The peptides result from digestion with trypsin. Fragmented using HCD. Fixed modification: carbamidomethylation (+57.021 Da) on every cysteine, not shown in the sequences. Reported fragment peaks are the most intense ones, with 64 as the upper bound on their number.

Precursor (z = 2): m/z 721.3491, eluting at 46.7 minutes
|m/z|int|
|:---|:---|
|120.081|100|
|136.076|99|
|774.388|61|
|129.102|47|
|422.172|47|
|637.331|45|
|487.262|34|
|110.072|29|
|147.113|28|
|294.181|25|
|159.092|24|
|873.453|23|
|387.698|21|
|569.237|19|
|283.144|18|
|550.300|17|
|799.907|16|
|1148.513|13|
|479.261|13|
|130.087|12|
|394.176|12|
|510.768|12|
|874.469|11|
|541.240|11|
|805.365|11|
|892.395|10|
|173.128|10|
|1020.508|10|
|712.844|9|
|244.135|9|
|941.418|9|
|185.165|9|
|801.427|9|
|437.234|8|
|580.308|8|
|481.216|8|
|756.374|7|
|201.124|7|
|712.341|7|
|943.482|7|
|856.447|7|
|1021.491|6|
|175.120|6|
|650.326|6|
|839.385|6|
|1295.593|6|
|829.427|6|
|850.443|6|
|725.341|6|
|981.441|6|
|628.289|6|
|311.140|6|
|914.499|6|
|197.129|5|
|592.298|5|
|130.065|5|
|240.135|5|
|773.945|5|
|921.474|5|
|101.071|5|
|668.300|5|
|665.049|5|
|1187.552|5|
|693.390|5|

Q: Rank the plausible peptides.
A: [Gln->pyro-Glu]-QFYFVHSAGQFK
Confidence: 99%

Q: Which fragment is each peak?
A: Q immonium at 101.071; H immonium at 110.072; F immonium at 120.081; y1-H2O+ at 129.102; y1-NH3+ at 130.087; Y immonium at 136.076; y1+ at 147.113; int(FY-CO) at 283.144; y2+ at 294.181; int(FY) at 311.140; y7++ at 387.698; a3+ at 394.176; b3+ at 422.172; y8++ at 437.234; y4+ at 479.261; y9++ at 510.768; y5+ at 550.300; b4+ at 569.237; y10++ at 592.298; y6+ at 637.331; b5+ at 668.300; parent-H2O++ at 712.341; parent-NH3++ at 712.844; y7-H2O+ at 756.374; y7+ at 774.388; b6+ at 805.365; y8+ at 873.453; b7+ at 892.395; b10+ at 1148.513; b11+ at 1295.593

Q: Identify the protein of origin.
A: Ankyrin repeat domain-containing protein 27 (ANKRD27, Q96NW4), residues 938 to 949.